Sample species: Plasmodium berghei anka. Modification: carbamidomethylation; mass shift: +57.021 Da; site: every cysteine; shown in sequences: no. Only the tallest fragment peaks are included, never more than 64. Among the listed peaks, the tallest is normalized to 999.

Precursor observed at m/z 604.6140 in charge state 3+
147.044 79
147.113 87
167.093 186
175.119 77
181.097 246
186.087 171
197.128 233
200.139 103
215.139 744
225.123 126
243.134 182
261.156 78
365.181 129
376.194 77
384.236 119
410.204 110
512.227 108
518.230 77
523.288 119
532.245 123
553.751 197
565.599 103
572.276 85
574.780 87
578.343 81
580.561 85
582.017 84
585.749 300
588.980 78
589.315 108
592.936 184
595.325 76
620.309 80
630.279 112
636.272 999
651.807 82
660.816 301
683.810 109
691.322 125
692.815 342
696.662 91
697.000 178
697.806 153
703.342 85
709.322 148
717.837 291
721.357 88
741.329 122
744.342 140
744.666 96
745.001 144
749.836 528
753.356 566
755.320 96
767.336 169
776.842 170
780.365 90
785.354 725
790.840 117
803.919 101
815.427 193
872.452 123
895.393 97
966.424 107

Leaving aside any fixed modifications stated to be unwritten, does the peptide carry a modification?
Yes, it has oxidation on M7 and oxidation on M12.

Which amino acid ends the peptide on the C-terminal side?
The residue is arginine (R).

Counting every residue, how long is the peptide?
It contains 15 residues.

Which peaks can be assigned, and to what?
175.119 = y1, 630.279 = y5, 767.336 = y6, 895.393 = y7, 512.227 = y8++, 585.749 = y9++, 636.272 = y10++, 692.815 = y11++, 749.836 = y12++, 785.354 = y13++, 243.134 = b2, 703.342 = y6-CH4SO, 553.751 = y9-CH4SO++, 660.816 = y11-CH4SO++, 683.810 = y11-H2O++, 717.837 = y12-CH4SO++, 741.329 = y12-NH3++, 753.356 = y13-CH4SO++, 776.842 = y13-NH3++, 225.123 = b2-H2O, 410.204 = b4-H2O, 523.288 = b5-H2O, 215.139 = a2, 186.087 = int. AN

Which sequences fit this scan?
ELANLTM[+15.9949]QQHNM[+15.9949]HGR
How sure: 0.99

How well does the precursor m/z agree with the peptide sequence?
The error is -0.1 ppm, given a calculated m/z of 604.6140.